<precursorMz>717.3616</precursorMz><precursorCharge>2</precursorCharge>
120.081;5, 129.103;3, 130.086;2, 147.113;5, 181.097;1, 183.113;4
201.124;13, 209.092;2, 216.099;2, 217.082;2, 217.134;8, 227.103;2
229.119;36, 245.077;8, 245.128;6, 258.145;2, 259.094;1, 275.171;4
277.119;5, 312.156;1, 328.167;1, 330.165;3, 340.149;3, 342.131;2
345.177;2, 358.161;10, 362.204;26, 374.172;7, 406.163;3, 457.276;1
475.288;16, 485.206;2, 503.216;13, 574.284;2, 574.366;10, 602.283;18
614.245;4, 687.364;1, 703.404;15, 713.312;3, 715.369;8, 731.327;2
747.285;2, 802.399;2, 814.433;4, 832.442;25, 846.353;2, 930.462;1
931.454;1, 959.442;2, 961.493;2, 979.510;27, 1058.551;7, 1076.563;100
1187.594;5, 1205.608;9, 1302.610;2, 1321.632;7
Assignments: 147.113: y1 | 275.171: y2 | 362.204: y3 | 475.288: y4 | 703.404: y6 | 832.442: y7 | 979.510: y8 | 1076.563: y9 | 1205.608: y10 | 229.119: b2 | 358.161: b3 | 602.283: b5 | 731.327: b6 | 959.442: b8 | 129.103: y1-H2O | 130.086: y1-NH3 | 258.145: y2-NH3 | 345.177: y3-NH3 | 457.276: y4-H2O | 814.433: y7-H2O | 961.493: y8-H2O | 1058.551: y9-H2O | 1187.594: y10-H2O | 340.149: b3-H2O | 713.312: b6-H2O | 201.124: a2 | 330.165: a3 | 574.284: a5 | 209.092: int EP-H2O | 216.099: int SQ | 217.082: int DE-CO | 217.134: int PF-CO | 227.103: int EP | 245.077: int DE | 245.128: int PF | 259.094: int EE | 277.119: int FE | 342.131: int DEP | 374.172: int EPF | 406.163: int FEE | 503.216: int EPFE | 715.369: int PFEEVI | 120.081: imm(F)
Putative peptide: IDEPFEEVISQK
Posterior probability: 99%
Could also be: n/a
Chemical formula: C64H100N14O23
Monoisotopic mass: 1432.7086 Da
Mass error: +0.0 ppm
Explained intensity: 91%
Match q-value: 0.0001
Source protein: Uncharacterized protein LOC113509031 (LOC113509031, A0A7E5X654)
Location: 30-41
Protein's organism: Trichoplusia ni
Measured neutral mass: 1432.709 Da
Stretches of unproven order: I1-D2, E7-V8

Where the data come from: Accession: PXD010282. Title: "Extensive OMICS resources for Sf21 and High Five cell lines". The study covers Spodoptera frugiperda and Trichoplusia ni. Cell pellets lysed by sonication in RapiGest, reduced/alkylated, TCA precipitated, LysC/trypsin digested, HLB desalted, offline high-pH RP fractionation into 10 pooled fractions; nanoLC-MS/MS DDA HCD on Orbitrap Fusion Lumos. The sample: strain: High Five; material: cells; extract: tryptic peptides, high pH reversed-phase prefractionated; method: MaxQuant Andromeda peak list, HCD FTMS. Protease for the digest: trypsin. These are deconvoluted peaks, so an ion of higher charge, the precursor included, can appear at its 1+ m/z.